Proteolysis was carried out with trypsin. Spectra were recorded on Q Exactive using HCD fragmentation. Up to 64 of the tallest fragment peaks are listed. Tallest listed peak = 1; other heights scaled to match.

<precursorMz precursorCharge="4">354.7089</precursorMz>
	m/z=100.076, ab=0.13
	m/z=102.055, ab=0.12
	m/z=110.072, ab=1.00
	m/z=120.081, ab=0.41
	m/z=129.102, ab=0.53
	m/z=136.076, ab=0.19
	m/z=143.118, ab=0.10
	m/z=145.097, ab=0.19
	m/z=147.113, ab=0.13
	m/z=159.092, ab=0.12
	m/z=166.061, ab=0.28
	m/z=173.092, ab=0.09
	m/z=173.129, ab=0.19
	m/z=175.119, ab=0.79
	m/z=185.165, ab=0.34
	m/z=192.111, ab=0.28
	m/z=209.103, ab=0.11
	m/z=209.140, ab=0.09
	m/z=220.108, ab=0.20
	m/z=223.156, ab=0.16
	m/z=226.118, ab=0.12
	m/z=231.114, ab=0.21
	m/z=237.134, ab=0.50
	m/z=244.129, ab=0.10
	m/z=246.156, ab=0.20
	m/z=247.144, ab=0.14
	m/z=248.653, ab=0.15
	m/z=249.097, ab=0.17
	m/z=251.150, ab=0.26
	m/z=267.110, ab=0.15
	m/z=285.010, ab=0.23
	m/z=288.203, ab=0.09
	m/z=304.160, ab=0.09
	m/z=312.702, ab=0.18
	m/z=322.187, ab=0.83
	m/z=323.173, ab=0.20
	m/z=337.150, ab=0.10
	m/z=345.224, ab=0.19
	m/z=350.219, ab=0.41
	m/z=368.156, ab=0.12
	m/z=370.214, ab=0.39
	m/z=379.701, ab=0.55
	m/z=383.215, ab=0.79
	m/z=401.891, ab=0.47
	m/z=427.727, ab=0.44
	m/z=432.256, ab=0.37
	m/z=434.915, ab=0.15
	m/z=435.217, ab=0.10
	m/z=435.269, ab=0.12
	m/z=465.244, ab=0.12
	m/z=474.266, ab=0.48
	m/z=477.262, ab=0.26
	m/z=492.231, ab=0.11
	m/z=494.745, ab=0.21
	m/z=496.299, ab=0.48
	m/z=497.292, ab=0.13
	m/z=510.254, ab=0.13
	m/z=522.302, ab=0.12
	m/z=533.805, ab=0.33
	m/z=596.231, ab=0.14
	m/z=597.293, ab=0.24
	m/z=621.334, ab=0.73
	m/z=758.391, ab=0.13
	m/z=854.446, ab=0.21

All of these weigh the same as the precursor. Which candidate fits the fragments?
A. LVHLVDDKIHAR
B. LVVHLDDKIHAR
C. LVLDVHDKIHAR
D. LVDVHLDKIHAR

A, peptide LVHLVDDKIHAR. Ion types: b and y; matched: 16 for A, 13 for B, 11 for C and 11 for D.

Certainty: 0.99
Fragment annotation: {"y1": 175.119, "y2": 246.156, "y3": 383.215, "y3++": 192.111, "y4": 496.299, "y4++": 248.653, "y5++": 312.702, "y6++": 370.214, "y6+++": 247.144, "y7": 854.446, "y7++": 427.727, "y8++": 477.262, "y9++": 533.805, "y10+++": 401.891, "y11+++": 434.915, "b3": 350.219, "a2": 185.165, "internal HA": 209.103, "internal VH-CO": 209.140, "internal HL-CO": 223.156, "internal VH": 237.134, "internal DK": 244.129, "internal HL": 251.150, "internal IHA": 322.187, "internal HLVD": 465.244, "Imm-H": 110.072}